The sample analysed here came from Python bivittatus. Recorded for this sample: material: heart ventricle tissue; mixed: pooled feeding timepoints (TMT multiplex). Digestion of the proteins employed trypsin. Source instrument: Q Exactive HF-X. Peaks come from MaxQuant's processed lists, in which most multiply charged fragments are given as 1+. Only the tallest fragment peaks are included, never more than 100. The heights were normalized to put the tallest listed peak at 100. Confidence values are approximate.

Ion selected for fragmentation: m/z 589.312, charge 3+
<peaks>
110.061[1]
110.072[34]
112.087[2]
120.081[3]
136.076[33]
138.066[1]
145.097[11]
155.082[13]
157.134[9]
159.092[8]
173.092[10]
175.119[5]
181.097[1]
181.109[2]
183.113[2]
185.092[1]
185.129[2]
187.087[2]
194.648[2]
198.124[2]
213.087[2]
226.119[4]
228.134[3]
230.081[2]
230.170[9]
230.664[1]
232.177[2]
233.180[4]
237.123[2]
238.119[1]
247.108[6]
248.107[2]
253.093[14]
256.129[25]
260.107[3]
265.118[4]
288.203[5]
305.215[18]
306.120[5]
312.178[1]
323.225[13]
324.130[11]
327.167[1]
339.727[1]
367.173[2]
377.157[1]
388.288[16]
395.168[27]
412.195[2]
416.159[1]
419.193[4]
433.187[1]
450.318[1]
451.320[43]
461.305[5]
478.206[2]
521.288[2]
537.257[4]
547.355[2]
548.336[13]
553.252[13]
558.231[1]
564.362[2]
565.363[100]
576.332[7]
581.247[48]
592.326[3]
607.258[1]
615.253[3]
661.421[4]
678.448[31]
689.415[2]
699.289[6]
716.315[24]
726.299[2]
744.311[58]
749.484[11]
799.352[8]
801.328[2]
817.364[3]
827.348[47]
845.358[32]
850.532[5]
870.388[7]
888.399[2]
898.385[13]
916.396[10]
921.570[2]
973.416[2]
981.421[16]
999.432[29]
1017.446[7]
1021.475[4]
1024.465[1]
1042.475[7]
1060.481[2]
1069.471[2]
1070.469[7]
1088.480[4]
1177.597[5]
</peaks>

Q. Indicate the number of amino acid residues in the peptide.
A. Its length is 13 residues.

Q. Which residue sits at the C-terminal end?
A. Lysine, i.e. K.

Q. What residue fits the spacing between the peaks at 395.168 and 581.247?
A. Taking the difference yields 186.079, in agreement with tryptophan (W), residue mass 186.079.

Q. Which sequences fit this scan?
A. HDAAWYTATAINK[TMTpro]
Confidence in the match: 0.99

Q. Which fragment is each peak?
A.
- y1 +K[TMTpro], 451.320
- y2 +N, 565.363
- y3 +I, 678.448
- y3++, 339.727
- y4 +A, 749.484
- y5 +T, 850.532
- y6 +A, 921.570
- b2 +HD, 253.093
- b3 +A, 324.130
- b4 +A, 395.168
- b5 +W, 581.247
- b6 +Y, 744.311
- b7 +T, 845.358
- b8 +A, 916.396
- b9 +T, 1017.446
- b10 +A, 1088.480
- y2-H2O, 547.355
- y2-NH3, 548.336
- y3-NH3, 661.421
- b3-H2O, 306.120
- b4-H2O, 377.157
- b6-H2O, 726.299
- b7-H2O, 827.348
- b8-H2O, 898.385
- b9-H2O, 999.432
- b10-H2O, 1070.469
- a4, 367.173
- a5, 553.252
- a6, 716.315
- a7, 817.364
- a8, 888.399
- a10, 1060.481
- internal-TA-CO, 145.097
- internal-TA-H2O, 155.082
- internal-AI-CO, 157.134
- internal-TA, 173.092
- internal-AI, 185.129
- internal-IN, 228.134
- internal-YT-CO, 237.123
- internal-YT-H2O, 247.108
- internal-YT, 265.118
- immonium H, 110.072
- immonium Y, 136.076
- immonium W, 159.092
- whole tag, 305.215

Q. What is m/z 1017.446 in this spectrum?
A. m/z 1017.446 = b9; the first 9 residues (HDAAWYTAT), charge 1+.

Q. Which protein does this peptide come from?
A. Titin (TTN, A0A9F5I8Y1), residues 1603 to 1615.